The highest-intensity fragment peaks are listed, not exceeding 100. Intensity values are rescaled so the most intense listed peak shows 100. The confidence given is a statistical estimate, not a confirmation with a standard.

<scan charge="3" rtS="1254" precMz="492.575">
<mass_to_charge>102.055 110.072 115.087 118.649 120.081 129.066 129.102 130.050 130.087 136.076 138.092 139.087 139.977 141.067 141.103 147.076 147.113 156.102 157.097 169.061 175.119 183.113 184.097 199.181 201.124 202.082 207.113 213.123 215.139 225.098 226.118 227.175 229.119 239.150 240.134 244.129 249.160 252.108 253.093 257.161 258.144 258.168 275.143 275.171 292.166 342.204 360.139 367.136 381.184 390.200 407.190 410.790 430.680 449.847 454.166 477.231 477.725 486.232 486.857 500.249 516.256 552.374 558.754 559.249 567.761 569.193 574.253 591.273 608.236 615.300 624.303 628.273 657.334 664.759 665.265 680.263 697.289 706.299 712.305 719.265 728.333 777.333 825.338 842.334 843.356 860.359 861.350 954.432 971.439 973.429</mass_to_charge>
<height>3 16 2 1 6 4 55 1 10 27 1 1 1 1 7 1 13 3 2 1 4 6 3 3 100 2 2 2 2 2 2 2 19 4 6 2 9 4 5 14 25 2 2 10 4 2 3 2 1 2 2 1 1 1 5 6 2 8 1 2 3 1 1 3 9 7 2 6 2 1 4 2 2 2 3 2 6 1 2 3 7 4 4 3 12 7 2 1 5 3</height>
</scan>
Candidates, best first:
  DLLYKDHNSDQK (confident, 99%)
PTMs: none; Monoisotopic mass: 1474.7052 Da; Intensity explained: 73%; Cleavages seen: 10 of 11; Neutral mass: 1474.703 Da; Residues whose order the peaks leave open: D1-L2
Labelled peaks:
201.124,a2
129.102,y1-H2O
136.076,immonium Y
258.144,y2-NH3
229.119,b2
110.072,immonium H
257.161,y2-H2O
147.113,y1
843.356,y7
130.087,y1-NH3
275.171,y2
567.761,y9++
486.232,y8++
728.333,y6
477.231,y4
591.273,y5
454.166,int. DHNS
253.093,int. DH
624.303,y10++
252.108,int. HN
825.338,y7-H2O
292.166,int. YK
559.249,y9-NH3++
199.181,int. LL-CO
225.098,int. DH-CO
202.082,int. NS
367.136,int. DHN
407.190,int. YKD
342.204,b3
574.253,y5-NH3
500.249,b8++
390.200,y3
244.129,int. KD
477.725,y8-NH3++
227.175,int. LL
615.300,y10-H2O++
954.432,y8-NH3
138.092,y2++
558.754,y9-H2O++

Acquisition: Protease for the digest: trypsin. Instrument used: Q Exactive. Fragmentation used: HCD.